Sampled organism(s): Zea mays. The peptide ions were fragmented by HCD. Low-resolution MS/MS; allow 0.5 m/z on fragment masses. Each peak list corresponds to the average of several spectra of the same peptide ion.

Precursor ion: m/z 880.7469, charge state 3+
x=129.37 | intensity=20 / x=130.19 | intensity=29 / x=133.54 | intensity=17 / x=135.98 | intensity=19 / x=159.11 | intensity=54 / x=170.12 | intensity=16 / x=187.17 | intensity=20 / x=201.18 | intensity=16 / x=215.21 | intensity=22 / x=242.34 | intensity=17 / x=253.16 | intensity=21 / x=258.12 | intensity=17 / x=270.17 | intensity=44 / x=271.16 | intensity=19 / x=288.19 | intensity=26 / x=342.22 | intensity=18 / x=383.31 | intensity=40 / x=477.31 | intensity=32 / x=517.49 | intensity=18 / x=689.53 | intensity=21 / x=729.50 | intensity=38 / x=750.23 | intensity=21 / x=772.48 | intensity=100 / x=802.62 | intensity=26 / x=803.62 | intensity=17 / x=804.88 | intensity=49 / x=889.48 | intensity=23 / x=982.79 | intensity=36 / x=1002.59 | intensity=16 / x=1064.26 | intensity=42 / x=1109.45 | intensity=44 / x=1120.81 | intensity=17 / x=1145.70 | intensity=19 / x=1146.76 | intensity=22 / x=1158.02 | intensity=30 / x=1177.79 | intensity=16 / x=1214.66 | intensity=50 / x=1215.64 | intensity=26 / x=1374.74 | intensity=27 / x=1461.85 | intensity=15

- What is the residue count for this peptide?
  A total of 21 residues.

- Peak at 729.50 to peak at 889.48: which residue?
  The distance between the peaks is 159.98, which fits the residue mass of cysteine (C) with carbamidomethylation, 160.03.

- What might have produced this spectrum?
  WTLLYFGFTHC[+57.0215]PDIC[+57.0215]PDELQK
Probability correct: 0.99
Next best: nothing close

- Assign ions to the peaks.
  159.11 (immonium W), 1214.66 (y10), 270.17 (b2-18), 1064.26 (y17^2), 383.31 (b3-18), 729.50 (y6), 982.79 (y16^2), 130.19 (y1-17), 1374.74 (y11), 1215.64 (y10+i), 288.19 (b2), 889.48 (y7), 517.49 (y4), 1120.81 (y18^2), 258.12 (y2-17 or b4^2), 201.18 (b3^2), 1002.59 (y8)

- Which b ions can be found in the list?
  b2 and b3.